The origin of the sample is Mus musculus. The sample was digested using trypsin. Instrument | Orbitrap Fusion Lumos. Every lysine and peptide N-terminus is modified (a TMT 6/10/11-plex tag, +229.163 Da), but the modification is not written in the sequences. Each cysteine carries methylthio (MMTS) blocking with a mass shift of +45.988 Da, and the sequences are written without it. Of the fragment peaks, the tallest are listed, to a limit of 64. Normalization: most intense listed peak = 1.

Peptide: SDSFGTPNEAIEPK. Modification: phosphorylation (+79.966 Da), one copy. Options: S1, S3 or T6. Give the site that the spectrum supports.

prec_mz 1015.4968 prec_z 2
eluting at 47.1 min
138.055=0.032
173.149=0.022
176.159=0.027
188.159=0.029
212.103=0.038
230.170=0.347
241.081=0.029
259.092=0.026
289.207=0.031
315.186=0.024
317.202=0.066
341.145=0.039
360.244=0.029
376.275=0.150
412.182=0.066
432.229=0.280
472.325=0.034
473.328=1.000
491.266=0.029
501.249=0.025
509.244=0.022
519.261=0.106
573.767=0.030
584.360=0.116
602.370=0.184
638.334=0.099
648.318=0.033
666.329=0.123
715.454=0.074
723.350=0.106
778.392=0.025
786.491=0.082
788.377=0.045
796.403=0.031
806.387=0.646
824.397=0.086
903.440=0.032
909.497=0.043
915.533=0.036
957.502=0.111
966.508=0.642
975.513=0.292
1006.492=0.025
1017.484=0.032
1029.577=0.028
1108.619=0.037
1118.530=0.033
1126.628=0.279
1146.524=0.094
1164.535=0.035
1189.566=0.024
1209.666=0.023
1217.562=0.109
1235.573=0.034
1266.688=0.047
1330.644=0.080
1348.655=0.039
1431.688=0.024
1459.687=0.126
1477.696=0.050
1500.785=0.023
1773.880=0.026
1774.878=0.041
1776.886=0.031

Result: site T6, SDSFGT(ph)PNEAIEPK. Modification at T6 explains b3 at 519.261, b4 at 666.329 and b5 at 723.350; modification at S3 does not. Evidence: b2 at 432.229, b3 at 519.261 and b4 at 666.329. Fits T6. Does not fit S1.

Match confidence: firm, 99%
Ion assignments: {"376.275": "y1", "473.328": "y2", "602.370": "y3", "715.454": "y4", "786.491": "y5", "915.533": "y6", "1029.577": "y7", "1126.628": "y8", "317.202": "b1", "432.229": "b2", "519.261": "b3", "666.329": "b4", "723.350": "b5", "584.360": "y3-H2O", "1108.619": "y8-H2O", "1209.666": "y9-H3PO4", "1266.688": "y10-H3PO4", "1500.785": "y12-H3PO4", "501.249": "b3-H2O", "648.318": "b4-H2O", "806.387": "b6-H3PO4", "903.440": "b7-H3PO4", "1017.484": "b8-H3PO4", "1146.524": "b9-H3PO4", "1217.562": "b10-H3PO4", "1330.644": "b11-H3PO4", "1459.687": "b12-H3PO4", "289.207": "a1", "491.266": "a3", "638.334": "a4", "966.508": "precursor-H3PO4(2+)", "1006.492": "precursor-H2O(2+)", "212.103": "internal-PN", "341.145": "internal-PNE", "412.182": "internal-PNEA", "230.170": "tag ion"}